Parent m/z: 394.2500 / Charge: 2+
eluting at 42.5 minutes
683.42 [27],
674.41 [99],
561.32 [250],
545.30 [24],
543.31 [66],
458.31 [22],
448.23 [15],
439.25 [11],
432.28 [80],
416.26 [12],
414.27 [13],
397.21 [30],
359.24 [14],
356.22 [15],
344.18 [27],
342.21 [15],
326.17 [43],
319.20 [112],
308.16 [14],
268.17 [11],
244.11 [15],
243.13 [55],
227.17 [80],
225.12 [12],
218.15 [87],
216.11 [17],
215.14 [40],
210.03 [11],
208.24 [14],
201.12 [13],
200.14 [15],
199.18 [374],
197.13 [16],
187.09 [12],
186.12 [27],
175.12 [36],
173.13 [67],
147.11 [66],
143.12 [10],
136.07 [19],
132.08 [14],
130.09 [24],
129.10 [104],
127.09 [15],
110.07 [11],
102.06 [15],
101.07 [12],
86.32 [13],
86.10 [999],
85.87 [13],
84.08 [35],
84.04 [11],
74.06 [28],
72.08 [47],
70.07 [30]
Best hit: LLELTAK
Reliability: high
Chemical formula: C36H66N8O11; Monoisotopic mass: 786.4851 Da; Precursor error: +0.4 ppm; Explained intensity: 82%; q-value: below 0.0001; Protein: Monooxygenase (RAM_07135, A0A9R0NSQ1); Order not shown by the fragments: none
Marked peaks: 74.06 [immonium T], 84.04 [immonium E-H2O], 84.08 [immonium K-NH3], 86.10 [immonium L/I], 102.06 [immonium E], 129.10 [y1-H2O], 130.09 [y1-NH3], 147.11 [y1], 197.13 [internal-LT-H2O], 199.18 [a2], 200.14 [y2-H2O], 201.12 [y2-NH3], 215.14 [internal-LT], 218.15 [y2], 225.12 [internal-LE-H2O], 227.17 [b2], 243.13 [internal-LE], 319.20 [y3], 326.17 [internal-ELT-H2O], 344.18 [internal-ELT], 356.22 [b3], 414.27 [y4-H2O], 432.28 [y4], 543.31 [y5-H2O], 561.32 [y5], 674.41 [y6]

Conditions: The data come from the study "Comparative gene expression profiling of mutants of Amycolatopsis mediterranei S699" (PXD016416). Sample organism: Amycolatopsis mediterranei S699. Proteins were cut into peptides with trypsin. The spectra were recorded on Q Exactive.